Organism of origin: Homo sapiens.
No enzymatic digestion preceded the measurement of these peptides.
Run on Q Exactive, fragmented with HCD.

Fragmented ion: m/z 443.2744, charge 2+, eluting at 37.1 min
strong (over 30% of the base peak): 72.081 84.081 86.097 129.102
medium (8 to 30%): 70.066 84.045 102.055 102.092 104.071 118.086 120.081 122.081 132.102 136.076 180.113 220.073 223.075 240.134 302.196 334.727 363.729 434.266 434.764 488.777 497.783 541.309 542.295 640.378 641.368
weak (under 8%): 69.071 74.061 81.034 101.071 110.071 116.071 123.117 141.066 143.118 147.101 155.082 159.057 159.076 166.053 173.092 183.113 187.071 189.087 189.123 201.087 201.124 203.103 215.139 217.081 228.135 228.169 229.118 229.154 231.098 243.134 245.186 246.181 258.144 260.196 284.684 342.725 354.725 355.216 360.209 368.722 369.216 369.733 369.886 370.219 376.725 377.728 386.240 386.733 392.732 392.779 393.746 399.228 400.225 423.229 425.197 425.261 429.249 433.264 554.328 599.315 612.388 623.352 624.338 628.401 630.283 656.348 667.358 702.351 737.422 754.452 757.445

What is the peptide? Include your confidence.
  KEKAPSII | 0.98

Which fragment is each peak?
70.07 immonium P
84.05 immonium E-H2O
84.08 immonium K-NH3
86.10 immonium L/I
102.06 immonium E
132.10 y1
240.13 b2-H2O
245.19 y2
258.14 b2
368.72 b7-H2O^2
369.22 b3-NH3
370.22 y7-H2O^2
377.73 b7^2
386.24 b3
434.27 precursor-H2O^2
434.76 precursor-NH3^2
554.33 b5
623.35 b6-H2O
624.34 b6-NH3
628.40 y6
641.37 b6
737.42 b7-NH3
754.45 b7
757.45 y7

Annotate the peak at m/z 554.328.
m/z 554.328 is labelled b5, which refers to the first 5 residues (KEKAP), charge 1+.

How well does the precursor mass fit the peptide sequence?
Error +1.3 ppm vs. calculated m/z 443.2738.

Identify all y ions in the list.
y1, y2, y6 and y7.